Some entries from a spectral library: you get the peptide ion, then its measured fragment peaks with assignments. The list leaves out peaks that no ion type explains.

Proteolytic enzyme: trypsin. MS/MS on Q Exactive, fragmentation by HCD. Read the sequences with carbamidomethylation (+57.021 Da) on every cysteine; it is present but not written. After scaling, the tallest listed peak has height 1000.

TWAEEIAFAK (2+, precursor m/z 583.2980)
84.044 (114) [E-H2O immonium] 84.080 (76) [K-NH3 immonium] 86.096 (245) [L/I immonium] 120.080 (283) [F immonium] 129.102 (155) [y1-H2O] 130.085 (63) [y1-NH3] 147.112 (166) [y1] 159.091 (227) [W immonium] 201.086 (132) [internal AE] 218.149 (190) [y2]
219.112 (67) [internal AF] 259.091 (65) [internal EE] 260.138 (1000) [a2] 288.133 (372) [b2] 330.128 (220) [internal AEE] 365.216 (235) [y3] 436.254 (167) [y4] 443.213 (91) [internal AEEI] 549.339 (69) [y5] 807.420 (57) [y7]
878.457 (210) [y8]
Estimated confidence: 0.99

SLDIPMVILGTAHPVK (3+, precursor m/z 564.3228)
129.102 (32) [y1-H2O] 130.086 (32) [y1-NH3] 147.113 (61) [y1] 169.133 (35) [internal PV-CO] 173.128 (1000) [a2] 197.128 (31) [internal PV] 201.105 (244) [internal PM-CO] 201.123 (396) [b2] 229.100 (410) [internal PM] 229.119 (44) [internal LD]
235.118 (34) [internal HP] 316.150 (289) [b3] 326.171 (32) [internal DIP] 328.168 (322) [internal PMV] 343.234 (143) [y3] 367.173 (90) [internal GTAH] 441.252 (79) [internal IPMV] 462.280 (44) [y4-H2O] 551.331 (25) [y5] 652.381 (29) [y6]
691.387 (27) [y7-H2O] 709.398 (226) [y7] 822.478 (156) [y8] 935.564 (103) [y9] 1034.632 (85) [y10]
Estimated confidence: 0.99

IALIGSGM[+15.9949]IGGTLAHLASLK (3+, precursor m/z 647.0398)
145.061 (123) [internal GS] 147.113 (162) [y1] 157.134 (410) [a2] 185.129 (1000) [b2] 199.181 (352) [internal LI-CO] 201.124 (134) [y4-NH3++] 227.175 (151) [internal LI] 298.212 (403) [b3] 322.187 (99) [internal LAH] 347.230 (147) [y3]
349.119 (179) [internal GSGM[+15.9949]] 418.268 (157) [y4] 531.353 (125) [y5] 668.413 (176) [y6] 739.444 (126) [y7] 1010.603 (158) [y10] 1067.625 (450) [y11] 1180.703 (113) [y12]
Estimated confidence: 0.99

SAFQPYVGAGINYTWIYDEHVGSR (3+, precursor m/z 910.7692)
233.128 (725) [internal PY-CO] 261.124 (920) [internal PY] 276.135 (1000) [internal FQ] 278.151 (93) [y5++] 285.157 (137) [internal GIN] 288.135 (118) [b3-H2O] 306.145 (397) [b3] 319.173 (391) [y3] 360.191 (175) [internal PYV] 389.183 (92) [internal QPY]
417.212 (122) [internal PYVG] 418.243 (217) [y4] 434.201 (88) [b4] 545.272 (171) [internal PYVGAG] 555.301 (372) [y5] 666.331 (110) [y6-H2O] 684.343 (740) [y6] 799.371 (309) [y7] 962.435 (784) [y8] 1075.516 (555) [y9]
1261.599 (541) [y10] 1362.649 (416) [y11] 1525.696 (153) [y12] 1639.759 (306) [y13] 1809.867 (132) [y15] 1937.918 (103) [y17]
Estimated confidence: 0.99

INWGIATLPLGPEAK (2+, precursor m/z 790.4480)
129.102 (70) [y1-H2O] 147.112 (65) [y1] 159.091 (613) [W immonium] 200.139 (79) [a2] 211.107 (112) [b2-NH3] 218.149 (167) [y2] 227.102 (55) [internal PE] 228.134 (446) [b2] 244.107 (273) [internal WG] 268.165 (114) [internal PLG]
273.134 (114) [internal NW-CO] 298.139 (56) [internal PEA] 301.128 (218) [internal NW] 355.159 (67) [internal GPEA] 357.191 (106) [internal WGI] 358.150 (225) [internal NWG] 444.244 (267) [y4] 454.207 (192) [b4-NH3] 471.233 (134) [b4] 494.260 (103) [internal PLGPE]
501.265 (422) [y5] 565.297 (113) [internal PLGPEA] 614.349 (61) [y6] 693.391 (94) [y7-H2O] 711.401 (1000) [y7] 824.485 (151) [y8] 925.532 (159) [y9] 996.570 (308) [y10] 1166.672 (103) [y12]
Estimated confidence: 0.99